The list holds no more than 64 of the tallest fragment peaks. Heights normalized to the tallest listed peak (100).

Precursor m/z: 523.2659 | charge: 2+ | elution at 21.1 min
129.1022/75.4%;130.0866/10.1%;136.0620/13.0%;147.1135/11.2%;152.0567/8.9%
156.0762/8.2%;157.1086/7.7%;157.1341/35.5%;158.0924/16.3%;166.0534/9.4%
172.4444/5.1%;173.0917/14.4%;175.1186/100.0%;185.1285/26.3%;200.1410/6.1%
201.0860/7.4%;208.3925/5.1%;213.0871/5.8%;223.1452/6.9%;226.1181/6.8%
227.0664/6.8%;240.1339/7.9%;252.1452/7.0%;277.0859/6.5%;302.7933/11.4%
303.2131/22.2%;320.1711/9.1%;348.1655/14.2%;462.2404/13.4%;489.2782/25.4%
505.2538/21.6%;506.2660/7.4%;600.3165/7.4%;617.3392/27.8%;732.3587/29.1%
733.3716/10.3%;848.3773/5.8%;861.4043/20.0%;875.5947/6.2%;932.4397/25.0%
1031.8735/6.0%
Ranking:
  LAEDQGEKR | 0.99
PTMs: none | Error: -2.6 ppm | Bond coverage: 7 of 8 | Order not shown by the fragments: G6-E7
Annotation: y1-H2O 157.11, a2 157.13, y1-NH3 158.09, internal-AE-CO 173.09, y1 175.12, b2 185.13, internal-AE 201.09, y2 303.21, y4 489.28, y5-NH3 600.32, y5 617.34, y6 732.36, y7 861.40, y8 932.44

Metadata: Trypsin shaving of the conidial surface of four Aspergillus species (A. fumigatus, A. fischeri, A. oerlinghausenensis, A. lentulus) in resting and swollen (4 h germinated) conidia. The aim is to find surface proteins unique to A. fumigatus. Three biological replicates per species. Sample details: material: conidial surface peptides (trypsin shaving); medium: potato dextrose agar. The protease here was trypsin. Run on Q Exactive HF.